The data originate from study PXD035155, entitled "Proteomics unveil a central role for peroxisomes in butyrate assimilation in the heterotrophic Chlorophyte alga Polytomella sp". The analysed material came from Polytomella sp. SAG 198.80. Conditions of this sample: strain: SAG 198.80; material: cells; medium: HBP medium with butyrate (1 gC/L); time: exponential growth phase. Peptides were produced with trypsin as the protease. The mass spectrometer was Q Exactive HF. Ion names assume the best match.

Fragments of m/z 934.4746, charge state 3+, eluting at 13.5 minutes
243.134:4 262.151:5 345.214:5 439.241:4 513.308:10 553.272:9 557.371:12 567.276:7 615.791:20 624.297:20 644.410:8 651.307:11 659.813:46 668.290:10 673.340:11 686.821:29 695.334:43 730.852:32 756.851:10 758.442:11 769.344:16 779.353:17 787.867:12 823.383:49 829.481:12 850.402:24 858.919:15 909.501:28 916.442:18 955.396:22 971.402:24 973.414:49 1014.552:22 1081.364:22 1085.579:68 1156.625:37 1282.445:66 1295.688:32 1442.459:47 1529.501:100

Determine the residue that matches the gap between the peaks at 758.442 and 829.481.
The spacing of 71.039 matches alanine (A), whose residue mass is 71.037.

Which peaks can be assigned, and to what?
- 557.371: y5
- 644.410: y6
- 758.442: y7
- 829.481: y8
- 1014.552: y10
- 1085.579: y11
- 1156.625: y12
- 439.241: b5
- 673.340: b7
- 567.276: b12^2
- 624.297: b13^2
- 659.813: b14^2
- 695.334: b15^2
- 730.852: b16^2
- 787.867: b17^2
- 823.383: b18^2
- 858.919: b19^2
- 615.791: b13-NH3^2
- 651.307: b14-NH3^2
- 686.821: b15-NH3^2
- 779.353: b17-NH3^2
- 850.402: b19-NH3^2

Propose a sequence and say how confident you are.
GPAGRPHSASNTNAAANAAANAANSPITVK [firm, 99%]

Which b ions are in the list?
b5, b7, b12, b13, b14, b15, b16, b17, b18 and b19.

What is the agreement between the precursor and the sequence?
With a calculated m/z of 934.4728, the error comes to +2.0 ppm.

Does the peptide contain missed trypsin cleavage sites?
No missed cleavages.

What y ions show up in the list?
y5, y6, y7, y8, y10, y11 and y12.